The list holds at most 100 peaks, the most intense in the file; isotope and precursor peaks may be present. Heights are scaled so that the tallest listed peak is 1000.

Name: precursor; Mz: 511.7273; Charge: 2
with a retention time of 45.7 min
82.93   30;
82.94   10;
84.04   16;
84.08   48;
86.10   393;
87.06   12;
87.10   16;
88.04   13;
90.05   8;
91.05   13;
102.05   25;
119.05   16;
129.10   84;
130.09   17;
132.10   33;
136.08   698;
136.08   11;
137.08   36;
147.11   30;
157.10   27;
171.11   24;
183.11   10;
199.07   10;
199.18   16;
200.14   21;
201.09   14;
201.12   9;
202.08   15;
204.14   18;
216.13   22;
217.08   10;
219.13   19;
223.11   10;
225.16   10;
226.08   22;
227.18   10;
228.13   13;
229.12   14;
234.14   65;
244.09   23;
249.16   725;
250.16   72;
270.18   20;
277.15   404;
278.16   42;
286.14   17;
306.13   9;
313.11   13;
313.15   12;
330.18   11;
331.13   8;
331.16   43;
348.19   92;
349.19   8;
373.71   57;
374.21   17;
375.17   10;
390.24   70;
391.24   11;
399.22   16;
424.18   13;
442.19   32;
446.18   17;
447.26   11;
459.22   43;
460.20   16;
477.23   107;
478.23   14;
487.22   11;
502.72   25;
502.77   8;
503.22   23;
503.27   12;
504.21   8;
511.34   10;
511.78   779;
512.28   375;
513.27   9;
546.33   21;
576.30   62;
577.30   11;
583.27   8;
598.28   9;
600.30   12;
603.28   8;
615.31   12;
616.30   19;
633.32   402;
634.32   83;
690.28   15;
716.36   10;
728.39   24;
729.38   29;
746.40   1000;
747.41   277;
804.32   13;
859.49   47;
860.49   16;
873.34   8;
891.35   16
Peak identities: 132.10 = y1 +L, 219.13 = y2 +S, 228.13 = b2 +NL, 375.17 = b3 +M(+15.99), 504.21 = b4 +E, 690.28 = b6 +GE, 804.32 = b7 +N, 891.35 = b8 +S, 201.12 = y2-H2O, 873.34 = b8-H2O, 87.06 = a1, 200.14 = a2, 502.72 = precursor-H2O^2+, 503.22 = precursor-NH3^2+, 84.04 = Imm-E-H2O, 86.10 = Imm-L/I, 102.05 = Imm-E, 87.10 = Imm-L/I M+1
Proposed peptide: NLM(+15.99)EGENSL
Confidence: 0.90
Modifications: oxidation on M3 | Error: +1.4 ppm | Explained intensity: 9% | Backbone bonds with an ion: 6 of 8 | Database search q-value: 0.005 | Protein: Interferon-induced protein with tetratricopeptide repeats 2 (IFIT2, P09913) | Protein positions: 23-31

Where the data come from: Source organism: Homo sapiens. Experimental condition: run type: fraction series; strain: SK-N-MC expressing HLA-A*02:01; material: cells; health: Ewing sarcoma; treatment: interferon gamma; dose: 100 IU/mL; time: 24 h; extract: HLA class I peptides (bb7.2 immunoprecipitation); fraction: 7. Undigested sample; no protease applied. Precursors were fragmented using HCD; instrument: Orbitrap Fusion.